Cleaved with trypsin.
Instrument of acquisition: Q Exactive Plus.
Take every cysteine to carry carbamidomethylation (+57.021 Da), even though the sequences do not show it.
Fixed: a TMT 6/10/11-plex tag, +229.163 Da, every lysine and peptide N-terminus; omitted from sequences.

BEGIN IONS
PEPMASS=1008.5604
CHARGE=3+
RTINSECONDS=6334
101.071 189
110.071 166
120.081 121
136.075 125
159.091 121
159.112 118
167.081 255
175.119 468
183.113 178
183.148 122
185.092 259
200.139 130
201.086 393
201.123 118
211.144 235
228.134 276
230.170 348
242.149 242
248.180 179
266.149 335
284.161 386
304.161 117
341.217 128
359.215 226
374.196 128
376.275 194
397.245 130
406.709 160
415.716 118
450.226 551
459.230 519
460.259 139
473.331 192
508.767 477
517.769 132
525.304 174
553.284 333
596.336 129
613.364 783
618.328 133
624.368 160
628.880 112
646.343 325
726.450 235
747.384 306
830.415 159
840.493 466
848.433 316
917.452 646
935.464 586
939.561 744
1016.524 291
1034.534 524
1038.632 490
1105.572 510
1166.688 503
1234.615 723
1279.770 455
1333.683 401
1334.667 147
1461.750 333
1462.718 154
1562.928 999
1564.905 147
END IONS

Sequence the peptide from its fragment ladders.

Taking the precursor at m/z 1008.5604 with its charge of 3+, we get a neutral mass of 3022.659 Da.

y ladder, starting at 19.018 for water plus a proton, read from the C-terminus:
y1 175.119: +156.101 = R
y2 304.161: +129.042 = E
y? 613.364: +309.203 = unidentified residues
y? 726.450: +113.086 = L/I
y? 840.493: +114.043 = N
y? 939.561: +99.068 = V
y? 1038.632: +99.071 = V
y? 1166.688: +128.056 = Q
y? 1279.770: +113.082 = L/I
y? 1562.928: +283.158 = unidentified residues
Interval from the last y ion to the full peptide (MH+): 1460.74 = unidentified residues

b-ion series, N-terminus onward, starting at 1.007 (a proton):
b1 359.215: +358.208 = E with the terminal +229.16
b2 460.259: +101.044 = T
b3 646.343: +186.084 = W
b4 747.384: +101.041 = T
b5 848.433: +101.049 = T
b6 935.464: +87.031 = S
b7 1034.534: +99.070 = V
b8 1105.572: +71.038 = A
b9 1234.615: +129.043 = E
b10 1333.683: +99.068 = V
b11 1461.750: +128.067 = Q

Sequence with mass gaps: ETWTTSVAEVQ[283.158 Da]LQVVNL[309.203 Da]ER. Mass does not tell L from I, so L stands for either.

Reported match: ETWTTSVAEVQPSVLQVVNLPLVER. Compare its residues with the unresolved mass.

PSV weighs 283.153, for the gap of 283.158.
PLV weighs 309.205, for the gap of 309.203.
Total: 3022.654 Da calculated, 3022.659 Da from the precursor.

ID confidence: confident
Labelled peaks:
  175.119 y(1)+
  304.161 y(2)+
  613.364 y(5)+
  726.450 y(6)+
  840.493 y(7)+
  939.561 y(8)+
  1038.632 y(9)+
  1166.688 y(10)+
  1279.770 y(11)+
  1562.928 y(14)+
  359.215 b(1)+
  460.259 b(2)+
  646.343 b(3)+
  747.384 b(4)+
  848.433 b(5)+
  935.464 b(6)+
  1034.534 b(7)+
  1105.572 b(8)+
  1234.615 b(9)+
  1333.683 b(10)+
  1461.750 b(11)+
  596.336 y(5)-NH3+
  917.452 b(6)-H2O+
  1016.524 b(7)-H2O+
  167.081 internal PS-H2O
  183.148 internal LP-CO
  185.092 internal PS
  200.139 internal VQ-CO
  201.086 internal AE
  211.144 internal LP
  228.134 internal VQ
  242.149 internal LQ
  266.149 internal PSV-H2O
  284.161 internal PSV
  341.217 internal VLQ
  397.245 internal PSVL
  525.304 internal PSVLQ
  624.368 internal PSVLQV
  101.071 Imm-Q
  159.091 Imm-W
  230.170 whole tag